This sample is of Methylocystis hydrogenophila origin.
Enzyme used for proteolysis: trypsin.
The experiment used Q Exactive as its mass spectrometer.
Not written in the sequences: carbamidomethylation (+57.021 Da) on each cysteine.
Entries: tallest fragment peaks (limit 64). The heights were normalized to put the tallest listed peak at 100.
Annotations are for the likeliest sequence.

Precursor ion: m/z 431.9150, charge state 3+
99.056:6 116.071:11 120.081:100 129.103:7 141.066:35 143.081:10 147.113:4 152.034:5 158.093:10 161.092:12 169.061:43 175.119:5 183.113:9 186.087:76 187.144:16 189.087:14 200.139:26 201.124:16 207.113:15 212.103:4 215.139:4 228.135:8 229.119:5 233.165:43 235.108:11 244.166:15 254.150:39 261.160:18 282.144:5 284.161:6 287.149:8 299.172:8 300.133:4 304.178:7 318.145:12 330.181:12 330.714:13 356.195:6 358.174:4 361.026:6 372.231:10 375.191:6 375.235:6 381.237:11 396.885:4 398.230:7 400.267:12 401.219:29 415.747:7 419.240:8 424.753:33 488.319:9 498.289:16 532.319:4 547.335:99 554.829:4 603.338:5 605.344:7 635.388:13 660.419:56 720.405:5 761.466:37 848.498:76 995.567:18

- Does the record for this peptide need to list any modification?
  No modification to report.

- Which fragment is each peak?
  120.081 (imm(F)), 547.335 (y4), 848.498 (y7), 186.087 (b2), 660.419 (y5), 233.165 (int LF-CO), 169.061 (b2-NH3), 761.466 (y6), 424.753 (y7(2+)), 200.139 (int NL-CO), 995.567 (y8), 261.160 (int LF), 498.289 (y8(2+)), 187.144 (int TI-CO), 207.113 (int FS-CO), 244.166 (y2), 189.087 (int ST), 330.714 (y5(2+)), 400.267 (y3), 161.092 (int ST-CO), 381.237 (y6(2+)), 235.108 (int FS), 372.231 (y6-H2O(2+)), 158.093 (a2), 228.135 (int NL), 299.172 (b3), 129.103 (y1-H2O), 415.747 (y7-H2O(2+)), 304.178 (int FR), 603.338 (y10-NH3(2+)), 282.144 (b3-NH3), 554.829 (y9(2+)), 147.113 (y1), 215.139 (int TI)

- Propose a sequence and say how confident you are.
  ANLFSTIFRPK, probability 99%

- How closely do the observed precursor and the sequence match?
  Calculated m/z: 431.9153; error: -0.7 ppm.

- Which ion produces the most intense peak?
  Assignment for m/z 120.081: imm(F), i.e. the immonium ion of phenylalanine.